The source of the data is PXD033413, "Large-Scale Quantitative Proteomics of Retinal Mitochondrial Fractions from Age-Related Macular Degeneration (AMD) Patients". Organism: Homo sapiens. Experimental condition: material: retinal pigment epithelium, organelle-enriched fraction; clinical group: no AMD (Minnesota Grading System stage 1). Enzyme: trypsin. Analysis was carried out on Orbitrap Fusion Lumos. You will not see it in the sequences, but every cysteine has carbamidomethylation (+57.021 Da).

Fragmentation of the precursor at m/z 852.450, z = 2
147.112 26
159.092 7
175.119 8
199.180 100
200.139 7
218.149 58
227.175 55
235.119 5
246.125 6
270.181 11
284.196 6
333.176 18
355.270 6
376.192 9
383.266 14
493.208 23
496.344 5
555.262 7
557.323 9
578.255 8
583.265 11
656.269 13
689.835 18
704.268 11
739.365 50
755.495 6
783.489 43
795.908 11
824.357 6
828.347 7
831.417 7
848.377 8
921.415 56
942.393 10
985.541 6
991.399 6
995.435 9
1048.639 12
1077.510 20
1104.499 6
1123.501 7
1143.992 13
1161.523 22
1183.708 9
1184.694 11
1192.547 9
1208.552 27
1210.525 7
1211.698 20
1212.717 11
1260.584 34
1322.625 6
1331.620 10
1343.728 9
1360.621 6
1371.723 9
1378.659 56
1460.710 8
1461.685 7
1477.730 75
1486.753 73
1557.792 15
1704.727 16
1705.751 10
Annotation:
  147.112 y1 +K
  218.149 y2 +A
  333.176 y3 +D
  493.208 y4 +C
  656.269 y5 +Y
  824.357 y7 +PA
  921.415 y8 +P
  1077.510 y9 +R
  1208.552 y10 +M
  1378.659 y12 +GL
  689.835 y12++
  1477.730 y13 +V
  739.365 y13++
  795.908 y14++ +I
  227.175 b2 +LI
  383.266 b4 +VG
  496.344 b5 +L
  783.489 b7 +MR
  1048.639 b10 +PPA
  1211.698 b11 +Y
  1371.723 b12 +C
  1486.753 b13 +D
  1557.792 b14 +A
  200.139 y2-H2O
  1460.710 y13-NH3
  199.180 a2
  355.270 a4
  755.495 a7
  1183.708 a11
  1343.728 a12
  270.181 IVG internal
  704.268 PPAYCD internal
Suggested sequence: LIVGLMRPPAYCDAK
ID confidence: 99%
Chemical formula: C76H126N20O20S2; Matched intensity: 74%; Backbone bonds with an ion: 13 of 14; Protein match: Annexin A6 (ANXA6, P08133); Taxon: Homo sapiens; Neutral mass: 1702.885 Da